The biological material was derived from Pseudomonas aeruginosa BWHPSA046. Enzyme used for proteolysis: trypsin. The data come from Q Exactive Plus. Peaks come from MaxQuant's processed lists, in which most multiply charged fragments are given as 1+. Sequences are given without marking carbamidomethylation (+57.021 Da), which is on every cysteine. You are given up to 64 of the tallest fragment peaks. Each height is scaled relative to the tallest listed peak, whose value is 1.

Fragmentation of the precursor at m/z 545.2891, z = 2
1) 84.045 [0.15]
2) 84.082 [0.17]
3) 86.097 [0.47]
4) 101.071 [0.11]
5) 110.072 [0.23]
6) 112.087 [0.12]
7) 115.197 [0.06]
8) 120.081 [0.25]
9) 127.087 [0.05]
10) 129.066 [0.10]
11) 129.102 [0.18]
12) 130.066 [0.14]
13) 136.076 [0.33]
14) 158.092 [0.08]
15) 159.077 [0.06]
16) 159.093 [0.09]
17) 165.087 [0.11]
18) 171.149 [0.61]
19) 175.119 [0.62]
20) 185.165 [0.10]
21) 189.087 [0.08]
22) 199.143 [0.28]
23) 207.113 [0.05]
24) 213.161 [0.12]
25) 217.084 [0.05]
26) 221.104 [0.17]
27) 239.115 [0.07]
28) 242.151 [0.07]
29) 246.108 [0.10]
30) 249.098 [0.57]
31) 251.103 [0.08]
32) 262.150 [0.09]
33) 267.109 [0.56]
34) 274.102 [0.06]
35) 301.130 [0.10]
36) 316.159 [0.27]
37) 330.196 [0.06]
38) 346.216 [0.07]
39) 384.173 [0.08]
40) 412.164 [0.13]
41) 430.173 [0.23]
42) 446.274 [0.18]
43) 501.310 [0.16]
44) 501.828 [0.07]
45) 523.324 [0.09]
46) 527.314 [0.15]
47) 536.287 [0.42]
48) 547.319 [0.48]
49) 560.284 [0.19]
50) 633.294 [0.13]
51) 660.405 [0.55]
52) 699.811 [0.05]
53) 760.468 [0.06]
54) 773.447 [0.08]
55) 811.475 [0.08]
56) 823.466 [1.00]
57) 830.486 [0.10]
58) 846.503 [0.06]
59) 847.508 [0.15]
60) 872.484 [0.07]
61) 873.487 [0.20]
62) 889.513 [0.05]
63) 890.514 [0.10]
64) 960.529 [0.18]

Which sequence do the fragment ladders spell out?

For the precursor at m/z 545.2891 in charge state 2+, the neutral mass is 1088.564 Da.

The y ions, taken from the C-terminus, build up from water plus a proton (19.018):
y1 175.119: +156.101 = R
y 446.274: +271.155 = an unread stretch
y 547.319: +101.045 = T
y 660.405: +113.086 = L/I
y 823.466: +163.061 = Y
y 960.529: +137.063 = H
What remains between the final y ion and the whole peptide (MH+)? 129.04 = E

We read the b series from the N-terminus, starting from a proton (1.007):
b2 267.109: +266.102 = a gap (could be E + H, in either order)
b3 430.173: +163.064 = Y

What the steps support is EHYLT<271.155>R; they leave the rest open. L stands for leucine or isoleucine, which have the same mass.

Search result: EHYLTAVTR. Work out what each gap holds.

Gap 271.155 -> AVT (271.153)
The peptide's calculated mass is 1088.561 Da.

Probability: 0.99
Assigned peaks:
823.466 → y7
175.119 → y1
249.098 → b2-H2O
267.109 → b2
660.405 → y6
547.319 → y5
86.097 → imm L/I
536.287 → p-H2O 2+
136.076 → imm Y
110.072 → imm H
430.173 → b3
446.274 → y4
960.529 → y8
84.045 → imm E-H2O
412.164 → b3-H2O
112.087 → imm R-NH3
301.130 → HY internal
158.092 → y1-NH3
239.115 → a2